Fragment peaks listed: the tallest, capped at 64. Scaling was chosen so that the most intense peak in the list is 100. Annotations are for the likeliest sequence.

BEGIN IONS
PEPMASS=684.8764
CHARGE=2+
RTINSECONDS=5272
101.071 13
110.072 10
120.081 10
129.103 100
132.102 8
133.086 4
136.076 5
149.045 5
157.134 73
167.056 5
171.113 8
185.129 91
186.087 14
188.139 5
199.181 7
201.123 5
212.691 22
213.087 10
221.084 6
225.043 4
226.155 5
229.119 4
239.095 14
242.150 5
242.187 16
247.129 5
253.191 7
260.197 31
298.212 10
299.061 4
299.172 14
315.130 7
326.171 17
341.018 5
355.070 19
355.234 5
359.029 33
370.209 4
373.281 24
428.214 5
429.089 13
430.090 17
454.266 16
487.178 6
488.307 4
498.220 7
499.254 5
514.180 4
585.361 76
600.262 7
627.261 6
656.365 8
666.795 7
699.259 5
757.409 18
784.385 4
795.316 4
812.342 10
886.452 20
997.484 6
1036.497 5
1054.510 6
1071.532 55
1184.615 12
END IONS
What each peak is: immonium Q (101.071) | y1 (132.102) | a2 (157.134) | int(IG) (171.113) | b2 (185.129) | int(GQ) (186.087) | int(DL-CO) (201.123) | int(DP) (213.087) | int(DL) (229.119) | y2-H2O (242.187) | y2 (260.197) | b3 (298.212) | int(IGQ) (299.172) | int(GQE) (315.130) | int(PDL) (326.171) | b4 (355.234) | y3 (373.281) | int(IGQE) (428.214) | int(PDLK) (454.266) | y4 (488.307) | y5 (585.361) | y7 (757.409) | b8 (784.385) | y8 (886.452) | y9-NH3 (997.484) | y10-NH3 (1054.510) | y10 (1071.532) | y11 (1184.615)
Suggested sequence: ALIGQEGDPDLKL
Confidence: 0.99
Also possible: -
Mods: none; Monoisotopic mass: 1367.7296 Da; Precursor mass error: +6.3 ppm; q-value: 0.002; Protein match: General transcription factor 3C polypeptide 1 (GTF3C1, Q12789); Position in protein: 161-173; Taxon: Homo sapiens; Measured neutral mass: 1367.738 Da; Order not shown by the fragments: A1-L2, G7-D8

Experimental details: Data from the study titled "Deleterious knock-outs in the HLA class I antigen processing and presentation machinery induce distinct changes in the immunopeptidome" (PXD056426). Organism of origin: Homo sapiens. The sample: strain: HAP1; material: cultured cells; extract: HLA class I immunopeptides (W6/32 immunoprecipitation). Measurement was carried out with no protease digestion. Acquisition: HCD on Q Exactive HF.